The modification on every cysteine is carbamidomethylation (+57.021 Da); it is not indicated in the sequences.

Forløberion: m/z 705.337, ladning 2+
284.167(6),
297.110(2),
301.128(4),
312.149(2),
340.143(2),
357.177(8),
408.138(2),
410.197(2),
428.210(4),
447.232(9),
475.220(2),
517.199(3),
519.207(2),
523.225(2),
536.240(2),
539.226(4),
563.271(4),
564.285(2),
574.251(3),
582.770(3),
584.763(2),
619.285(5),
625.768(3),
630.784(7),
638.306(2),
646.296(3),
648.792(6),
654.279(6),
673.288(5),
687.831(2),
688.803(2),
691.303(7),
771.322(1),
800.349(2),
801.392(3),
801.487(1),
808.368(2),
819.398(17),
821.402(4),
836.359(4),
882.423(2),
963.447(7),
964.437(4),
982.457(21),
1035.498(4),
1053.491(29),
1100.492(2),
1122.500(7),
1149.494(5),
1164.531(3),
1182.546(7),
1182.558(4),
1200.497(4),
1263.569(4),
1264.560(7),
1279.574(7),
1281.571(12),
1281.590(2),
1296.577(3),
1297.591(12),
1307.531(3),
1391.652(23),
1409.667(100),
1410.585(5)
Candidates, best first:
- INEAYKEDYHK: almost certain, 99%
PTMs: none
Molecular formula: C63H92N16O21
Matched intensity: 62%
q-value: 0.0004
Neutral mass: 1408.659 Da
Peak assignments: 284.167 = y2 | 340.143 = b3-NH3 | 357.177 = b3 | 408.138 = internal EDY | 410.197 = y6++ | 428.210 = b4 | 447.232 = y3 | 574.251 = b5-NH3 | 582.770 = y9-H2O++ | 648.792 = y10++ | 673.288 = y5-H2O | 691.303 = y5 | 801.392 = y6-H2O | 819.398 = y6 | 963.447 = b8 | 964.437 = y7-H2O | 982.457 = y7 | 1035.498 = y8-H2O | 1053.491 = y8 | 1164.531 = y9-H2O | 1182.546 = y9 | 1263.569 = b10 | 1279.574 = y10-NH3 | 1296.577 = y10 | 1409.667 = prec

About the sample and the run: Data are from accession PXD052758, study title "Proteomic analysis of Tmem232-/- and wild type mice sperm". This sample is of Mus musculus origin. Sample conditions: material: sperm from caudal epididymis; time: 8 weeks old; multiplexed genotypes: Tmem232 knockout and wild type. Digestion was done with trypsin. Spectrometer: timsTOF Pro. Where isotope peaks gave a fragment's charge, it was converted to its singly charged m/z.